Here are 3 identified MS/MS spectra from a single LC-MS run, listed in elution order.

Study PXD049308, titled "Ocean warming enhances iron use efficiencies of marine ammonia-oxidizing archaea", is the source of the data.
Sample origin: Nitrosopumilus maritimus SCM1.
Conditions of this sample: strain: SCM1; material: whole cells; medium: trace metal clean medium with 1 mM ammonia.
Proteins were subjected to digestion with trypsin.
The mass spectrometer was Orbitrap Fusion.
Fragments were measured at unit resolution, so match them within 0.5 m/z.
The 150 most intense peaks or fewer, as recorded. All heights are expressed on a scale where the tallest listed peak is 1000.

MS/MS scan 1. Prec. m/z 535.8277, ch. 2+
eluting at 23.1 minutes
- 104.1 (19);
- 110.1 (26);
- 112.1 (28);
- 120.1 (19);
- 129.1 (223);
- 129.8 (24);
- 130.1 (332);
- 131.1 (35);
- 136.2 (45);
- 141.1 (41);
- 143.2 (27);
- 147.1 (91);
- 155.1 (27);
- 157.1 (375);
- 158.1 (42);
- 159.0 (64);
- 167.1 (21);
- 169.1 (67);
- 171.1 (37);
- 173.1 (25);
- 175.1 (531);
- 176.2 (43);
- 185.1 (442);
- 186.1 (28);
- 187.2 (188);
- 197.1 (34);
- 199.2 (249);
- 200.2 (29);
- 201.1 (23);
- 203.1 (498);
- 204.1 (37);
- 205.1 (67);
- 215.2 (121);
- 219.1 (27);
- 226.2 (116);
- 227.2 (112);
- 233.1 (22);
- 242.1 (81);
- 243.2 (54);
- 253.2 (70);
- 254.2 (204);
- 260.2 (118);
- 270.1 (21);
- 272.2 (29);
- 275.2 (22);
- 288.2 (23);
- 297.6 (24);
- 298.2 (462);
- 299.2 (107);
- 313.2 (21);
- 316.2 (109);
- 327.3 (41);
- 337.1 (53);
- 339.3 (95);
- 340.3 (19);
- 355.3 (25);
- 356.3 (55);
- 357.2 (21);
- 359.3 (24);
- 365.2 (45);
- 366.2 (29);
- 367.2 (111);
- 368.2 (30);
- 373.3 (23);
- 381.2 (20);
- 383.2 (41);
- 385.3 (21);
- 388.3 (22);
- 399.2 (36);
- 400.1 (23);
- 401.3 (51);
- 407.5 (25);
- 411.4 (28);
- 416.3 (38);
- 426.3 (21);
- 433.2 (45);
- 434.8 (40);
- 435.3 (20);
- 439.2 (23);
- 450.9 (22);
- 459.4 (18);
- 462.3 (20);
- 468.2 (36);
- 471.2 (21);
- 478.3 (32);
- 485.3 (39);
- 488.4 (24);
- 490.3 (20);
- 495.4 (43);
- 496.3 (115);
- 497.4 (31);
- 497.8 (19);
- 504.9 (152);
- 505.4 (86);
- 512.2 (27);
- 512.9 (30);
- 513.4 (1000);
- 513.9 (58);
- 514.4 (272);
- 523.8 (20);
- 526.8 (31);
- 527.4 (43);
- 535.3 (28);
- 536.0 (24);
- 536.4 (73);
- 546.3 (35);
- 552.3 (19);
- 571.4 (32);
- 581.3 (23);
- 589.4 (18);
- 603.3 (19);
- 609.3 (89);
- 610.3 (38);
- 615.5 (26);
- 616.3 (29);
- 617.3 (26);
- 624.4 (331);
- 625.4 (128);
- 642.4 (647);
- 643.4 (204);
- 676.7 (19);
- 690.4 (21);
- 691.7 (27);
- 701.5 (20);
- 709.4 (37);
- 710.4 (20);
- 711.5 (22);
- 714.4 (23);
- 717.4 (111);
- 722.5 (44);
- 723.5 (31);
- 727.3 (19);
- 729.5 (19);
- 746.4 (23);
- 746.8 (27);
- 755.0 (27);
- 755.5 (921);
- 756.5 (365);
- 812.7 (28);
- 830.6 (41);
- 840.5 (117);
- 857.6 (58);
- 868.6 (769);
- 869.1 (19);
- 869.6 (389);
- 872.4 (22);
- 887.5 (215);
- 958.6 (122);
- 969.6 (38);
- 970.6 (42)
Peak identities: 147.1 = y1; 260.2 = y2; 359.3 = y3; 416.3 = y4; 513.4 = y5; 642.4 = y6; 755.5 = y7; 868.6 = y8; 203.1 = b2; 316.2 = b3; 129.1 = y1-H2O; 130.1 = y1-NH3; 242.1 = y2-H2O; 496.3 = y5-NH3; 185.1 = b2-H2O; 298.2 = b3-H2O; 411.4 = b4-H2O; 175.1 = a2; 288.2 = a3; 401.3 = a4; 497.4 = y5-NH3 isotope; 643.4 = y6 isotope; 756.5 = y7 isotope
Likeliest peptide: TTLIEPGVIK
Estimated probability: 0.99
Competing matches: none
Modifications: none; Formula: C49H87N11O15; Precursor mass error: +2.4 ppm; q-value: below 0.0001

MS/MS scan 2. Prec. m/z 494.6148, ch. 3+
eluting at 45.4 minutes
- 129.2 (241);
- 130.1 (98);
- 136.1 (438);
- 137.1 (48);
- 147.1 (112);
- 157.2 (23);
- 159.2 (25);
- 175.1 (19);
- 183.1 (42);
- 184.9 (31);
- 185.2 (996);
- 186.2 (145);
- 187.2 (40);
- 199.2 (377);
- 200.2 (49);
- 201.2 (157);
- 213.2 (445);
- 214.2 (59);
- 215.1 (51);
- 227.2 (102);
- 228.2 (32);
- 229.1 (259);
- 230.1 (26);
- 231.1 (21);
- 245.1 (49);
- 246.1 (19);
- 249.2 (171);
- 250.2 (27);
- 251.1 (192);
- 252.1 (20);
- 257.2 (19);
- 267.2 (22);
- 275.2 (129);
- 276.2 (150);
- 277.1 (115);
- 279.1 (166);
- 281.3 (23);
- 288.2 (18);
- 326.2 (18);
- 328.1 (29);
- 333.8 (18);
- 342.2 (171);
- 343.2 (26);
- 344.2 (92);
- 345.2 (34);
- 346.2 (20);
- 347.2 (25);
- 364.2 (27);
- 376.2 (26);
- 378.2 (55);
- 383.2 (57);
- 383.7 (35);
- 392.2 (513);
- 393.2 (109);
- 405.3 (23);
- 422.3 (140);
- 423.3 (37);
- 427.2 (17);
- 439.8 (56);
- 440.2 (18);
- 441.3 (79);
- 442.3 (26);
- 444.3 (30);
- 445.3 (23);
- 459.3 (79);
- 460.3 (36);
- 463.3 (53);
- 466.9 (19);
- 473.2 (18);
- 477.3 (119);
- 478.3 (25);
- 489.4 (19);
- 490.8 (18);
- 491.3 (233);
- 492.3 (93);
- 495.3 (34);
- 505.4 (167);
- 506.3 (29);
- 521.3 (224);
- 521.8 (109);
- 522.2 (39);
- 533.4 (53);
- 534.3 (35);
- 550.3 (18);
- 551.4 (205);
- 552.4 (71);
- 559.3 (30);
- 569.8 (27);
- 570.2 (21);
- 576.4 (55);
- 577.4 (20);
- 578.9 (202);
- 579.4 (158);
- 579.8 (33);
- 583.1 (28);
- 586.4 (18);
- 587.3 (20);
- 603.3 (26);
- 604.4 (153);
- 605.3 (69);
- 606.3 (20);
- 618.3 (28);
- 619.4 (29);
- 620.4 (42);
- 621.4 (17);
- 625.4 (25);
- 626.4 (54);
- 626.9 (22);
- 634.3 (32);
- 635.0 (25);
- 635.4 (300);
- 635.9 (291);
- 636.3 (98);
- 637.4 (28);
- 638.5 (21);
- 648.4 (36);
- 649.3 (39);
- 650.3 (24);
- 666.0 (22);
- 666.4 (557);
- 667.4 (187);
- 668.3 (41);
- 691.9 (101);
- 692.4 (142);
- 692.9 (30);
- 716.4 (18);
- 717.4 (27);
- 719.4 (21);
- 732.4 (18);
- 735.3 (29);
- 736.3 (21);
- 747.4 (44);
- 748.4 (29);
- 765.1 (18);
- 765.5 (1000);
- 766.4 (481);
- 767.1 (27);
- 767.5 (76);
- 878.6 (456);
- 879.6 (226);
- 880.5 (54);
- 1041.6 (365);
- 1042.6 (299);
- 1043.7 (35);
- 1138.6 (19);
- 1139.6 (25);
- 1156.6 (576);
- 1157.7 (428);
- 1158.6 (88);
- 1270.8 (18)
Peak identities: 147.1 = y1; 275.2 = y2; 422.3 = y3; 551.4 = y4; 276.2 = y4++; 666.4 = y5; 765.5 = y6; 878.6 = y7; 439.8 = y7++; 1041.6 = y8; 521.3 = y8++; 1156.6 = y9; 578.9 = y9++; 635.4 = y10++; 691.9 = y11++; 213.2 = b2; 441.3 = b4; 604.4 = b5; 717.4 = b6; 129.2 = y1-H2O; 533.4 = y4-H2O; 648.4 = y5-H2O; 649.3 = y5-NH3; 185.2 = a2; 136.1 = Imm-Y; 442.3 = b4 isotope; 552.4 = y4 isotope; 605.3 = b5 isotope; 667.4 = y5 isotope; 766.4 = y6 isotope; 879.6 = y7 isotope; 1157.7 = y9 isotope
Likeliest peptide: VLIDYIVDEFKK
Estimated probability: 0.99
Competing matches: none
Modifications: none; Formula: C71H112N14O20; Precursor mass error: +3.3 ppm; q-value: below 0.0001

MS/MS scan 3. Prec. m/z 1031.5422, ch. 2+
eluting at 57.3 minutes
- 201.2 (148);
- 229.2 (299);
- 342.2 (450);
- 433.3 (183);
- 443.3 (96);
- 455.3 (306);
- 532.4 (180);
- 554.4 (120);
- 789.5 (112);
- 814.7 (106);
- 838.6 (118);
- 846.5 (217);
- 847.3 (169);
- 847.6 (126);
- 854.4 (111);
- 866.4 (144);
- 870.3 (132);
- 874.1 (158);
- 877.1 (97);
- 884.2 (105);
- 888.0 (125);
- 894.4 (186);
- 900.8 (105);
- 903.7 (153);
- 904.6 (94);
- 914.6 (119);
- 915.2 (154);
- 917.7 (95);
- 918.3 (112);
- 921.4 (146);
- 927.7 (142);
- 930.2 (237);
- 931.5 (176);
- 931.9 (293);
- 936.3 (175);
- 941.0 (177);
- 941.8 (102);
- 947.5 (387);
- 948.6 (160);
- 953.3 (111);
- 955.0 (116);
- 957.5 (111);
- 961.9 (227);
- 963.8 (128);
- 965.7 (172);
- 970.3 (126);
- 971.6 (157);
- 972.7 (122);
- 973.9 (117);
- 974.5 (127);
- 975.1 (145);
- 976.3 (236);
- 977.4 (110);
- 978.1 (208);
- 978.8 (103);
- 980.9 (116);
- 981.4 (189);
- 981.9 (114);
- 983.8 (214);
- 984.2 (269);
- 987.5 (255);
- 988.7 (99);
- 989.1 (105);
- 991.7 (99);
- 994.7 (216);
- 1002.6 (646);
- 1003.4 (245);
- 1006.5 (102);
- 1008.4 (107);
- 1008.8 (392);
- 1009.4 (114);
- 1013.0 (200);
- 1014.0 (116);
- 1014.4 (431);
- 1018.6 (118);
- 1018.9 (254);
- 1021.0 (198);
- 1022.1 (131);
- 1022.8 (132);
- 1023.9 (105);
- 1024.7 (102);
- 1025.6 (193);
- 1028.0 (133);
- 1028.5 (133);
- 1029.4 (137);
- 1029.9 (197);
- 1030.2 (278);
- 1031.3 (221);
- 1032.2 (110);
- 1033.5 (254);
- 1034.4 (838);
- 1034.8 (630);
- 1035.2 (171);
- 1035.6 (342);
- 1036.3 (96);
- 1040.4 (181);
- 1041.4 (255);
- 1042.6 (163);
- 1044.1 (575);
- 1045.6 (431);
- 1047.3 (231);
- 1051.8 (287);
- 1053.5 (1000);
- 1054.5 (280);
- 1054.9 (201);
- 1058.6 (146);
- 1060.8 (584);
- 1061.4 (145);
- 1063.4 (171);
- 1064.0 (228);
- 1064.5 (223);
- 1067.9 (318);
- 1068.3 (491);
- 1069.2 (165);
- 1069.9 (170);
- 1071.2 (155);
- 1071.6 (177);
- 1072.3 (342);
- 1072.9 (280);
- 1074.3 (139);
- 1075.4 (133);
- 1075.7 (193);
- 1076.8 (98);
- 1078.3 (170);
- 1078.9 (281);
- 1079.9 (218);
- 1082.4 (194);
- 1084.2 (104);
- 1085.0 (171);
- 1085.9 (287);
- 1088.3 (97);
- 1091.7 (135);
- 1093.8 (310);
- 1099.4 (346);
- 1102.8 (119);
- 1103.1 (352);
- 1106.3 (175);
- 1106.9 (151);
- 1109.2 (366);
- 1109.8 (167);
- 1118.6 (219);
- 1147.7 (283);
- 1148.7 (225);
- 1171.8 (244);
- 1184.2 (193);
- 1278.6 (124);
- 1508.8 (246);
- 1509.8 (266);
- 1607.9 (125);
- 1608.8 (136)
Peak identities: 433.3 = y4; 532.4 = y5; 789.5 = y8; 846.5 = y9; 947.5 = y10; 1034.8 = y11; 1147.7 = y12; 1278.6 = y13; 1508.8 = y15; 1607.9 = y16; 917.7 = y18++; 229.2 = b2; 342.2 = b3; 455.3 = b4; 554.4 = b5; 1028.5 = b9; 201.2 = a2; 1022.8 = precursor-H2O++; 948.6 = y10 isotope; 1148.7 = y12 isotope; 1509.8 = y15 isotope; 1608.8 = y16 isotope
Likeliest peptide: DLILVDDMISTGGSIVNATK
Estimated probability: 0.90
Competing matches: none
Modifications: none; Formula: C88H152N22O32S; Precursor mass error: +1.7 ppm; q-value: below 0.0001